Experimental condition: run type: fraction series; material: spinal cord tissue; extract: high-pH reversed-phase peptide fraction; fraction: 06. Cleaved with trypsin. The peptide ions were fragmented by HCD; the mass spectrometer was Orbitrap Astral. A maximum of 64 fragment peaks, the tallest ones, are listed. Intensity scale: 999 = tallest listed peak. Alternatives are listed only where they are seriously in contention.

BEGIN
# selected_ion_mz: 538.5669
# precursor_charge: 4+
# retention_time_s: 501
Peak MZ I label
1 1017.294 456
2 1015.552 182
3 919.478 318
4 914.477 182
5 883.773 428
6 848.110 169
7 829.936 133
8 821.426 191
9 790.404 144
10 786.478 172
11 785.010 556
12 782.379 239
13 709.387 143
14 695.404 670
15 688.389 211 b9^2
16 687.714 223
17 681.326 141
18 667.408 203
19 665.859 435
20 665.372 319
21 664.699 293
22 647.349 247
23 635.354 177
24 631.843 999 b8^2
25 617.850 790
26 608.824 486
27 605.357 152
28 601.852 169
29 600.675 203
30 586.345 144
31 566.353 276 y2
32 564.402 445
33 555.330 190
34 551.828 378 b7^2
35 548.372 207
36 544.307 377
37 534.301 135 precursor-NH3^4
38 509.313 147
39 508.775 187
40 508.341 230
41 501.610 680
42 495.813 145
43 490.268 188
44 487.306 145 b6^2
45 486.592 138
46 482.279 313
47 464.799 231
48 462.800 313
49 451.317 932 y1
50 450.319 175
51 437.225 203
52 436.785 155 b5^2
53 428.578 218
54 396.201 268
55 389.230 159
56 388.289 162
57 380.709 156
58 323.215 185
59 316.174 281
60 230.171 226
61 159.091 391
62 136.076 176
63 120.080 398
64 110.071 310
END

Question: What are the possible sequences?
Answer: [TMTpro]-RLNLATEC[Carbamidomethyl]LPLDK[TMTpro] (99%)

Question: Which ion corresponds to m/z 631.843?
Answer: You are looking at b8^2 at m/z 631.843, which corresponds to the first 8 residues (RLNLATEC), charge 2+.

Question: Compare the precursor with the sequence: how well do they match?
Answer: Theoretical m/z 538.5667; mass error +0.3 ppm.